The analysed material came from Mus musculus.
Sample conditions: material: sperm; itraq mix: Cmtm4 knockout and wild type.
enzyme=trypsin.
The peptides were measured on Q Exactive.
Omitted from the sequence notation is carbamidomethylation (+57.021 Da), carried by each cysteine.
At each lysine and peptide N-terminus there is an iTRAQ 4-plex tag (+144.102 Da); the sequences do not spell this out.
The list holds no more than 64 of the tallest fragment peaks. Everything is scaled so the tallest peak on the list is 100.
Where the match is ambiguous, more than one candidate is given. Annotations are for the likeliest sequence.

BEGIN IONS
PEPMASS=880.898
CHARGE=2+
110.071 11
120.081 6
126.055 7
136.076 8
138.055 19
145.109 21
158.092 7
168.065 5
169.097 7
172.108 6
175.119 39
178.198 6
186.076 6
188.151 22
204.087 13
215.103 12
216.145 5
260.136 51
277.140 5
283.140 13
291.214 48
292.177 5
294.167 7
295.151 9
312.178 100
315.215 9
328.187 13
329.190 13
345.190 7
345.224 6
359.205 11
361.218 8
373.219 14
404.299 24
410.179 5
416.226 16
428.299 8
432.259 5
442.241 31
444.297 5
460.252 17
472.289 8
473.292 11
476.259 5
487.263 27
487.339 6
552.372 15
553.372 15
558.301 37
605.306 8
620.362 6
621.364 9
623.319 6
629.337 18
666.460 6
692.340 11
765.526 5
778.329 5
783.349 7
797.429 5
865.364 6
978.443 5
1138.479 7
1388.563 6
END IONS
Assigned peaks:
Imm-H	110.071
Imm-Y	136.076
intact tag	145.109
y1-NH3	158.092
y1	175.119
b1	260.136
y2-H2O	294.167
y2-NH3	295.151
y2	312.178
a2	345.224
b2	373.219
y3-NH3	410.179
a3	432.259
b3-H2O	442.241
b3	460.252
b4-H2O	605.306
b4	623.319
y6	778.329
b5	783.349
y7	865.364
y8	978.443
y9	1138.479
y11	1388.563
Best hit: DLSYCLSGMYDHR
Assignment confidence: confident
Modified residues: only the fixed ones
Matched intensity: 44%
Taxon: Mus musculus
Residues whose order the peaks leave open: G8-D11